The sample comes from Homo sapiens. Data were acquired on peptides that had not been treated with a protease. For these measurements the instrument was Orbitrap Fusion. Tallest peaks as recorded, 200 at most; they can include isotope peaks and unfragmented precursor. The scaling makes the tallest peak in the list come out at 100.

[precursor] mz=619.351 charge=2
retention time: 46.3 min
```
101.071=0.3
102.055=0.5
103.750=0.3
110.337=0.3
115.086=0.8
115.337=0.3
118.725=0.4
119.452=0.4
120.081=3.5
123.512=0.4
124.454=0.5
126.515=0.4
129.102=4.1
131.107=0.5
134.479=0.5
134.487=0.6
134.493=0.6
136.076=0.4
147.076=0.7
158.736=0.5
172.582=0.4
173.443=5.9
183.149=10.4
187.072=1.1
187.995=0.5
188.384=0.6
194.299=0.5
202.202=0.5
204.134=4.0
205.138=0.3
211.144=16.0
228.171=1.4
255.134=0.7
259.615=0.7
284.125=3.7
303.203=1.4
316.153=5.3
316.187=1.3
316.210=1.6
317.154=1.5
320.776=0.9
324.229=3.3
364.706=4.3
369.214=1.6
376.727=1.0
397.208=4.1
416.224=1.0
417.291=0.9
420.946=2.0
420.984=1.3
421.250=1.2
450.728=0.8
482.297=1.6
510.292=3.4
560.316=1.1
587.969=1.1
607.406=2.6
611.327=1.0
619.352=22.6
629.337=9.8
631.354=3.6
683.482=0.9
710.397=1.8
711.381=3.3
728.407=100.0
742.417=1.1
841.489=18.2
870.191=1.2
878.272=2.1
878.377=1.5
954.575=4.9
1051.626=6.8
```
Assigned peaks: {"101.07": "imm Q", "102.06": "imm E", "183.15": "int(PL-CO)", "187.07": "b2", "211.14": "int(PL)", "284.13": "b3", "324.23": "int(PLL)", "364.71": "y7++", "369.21": "a4", "397.21": "b4", "421.25": "y8++", "482.30": "a5", "510.29": "b5", "560.32": "y5", "611.33": "int(PAGTQR)", "619.35": "prec++", "631.35": "y6", "710.40": "y7-H2O", "711.38": "y7-NH3", "728.41": "y7", "841.49": "y8", "954.58": "y9", "1051.63": "y10"}
Top hit: GEPLLPAGTQRV
Match confidence: 0.99
Other candidates: n/a
Theoretical neutral mass: 1236.6826 Da
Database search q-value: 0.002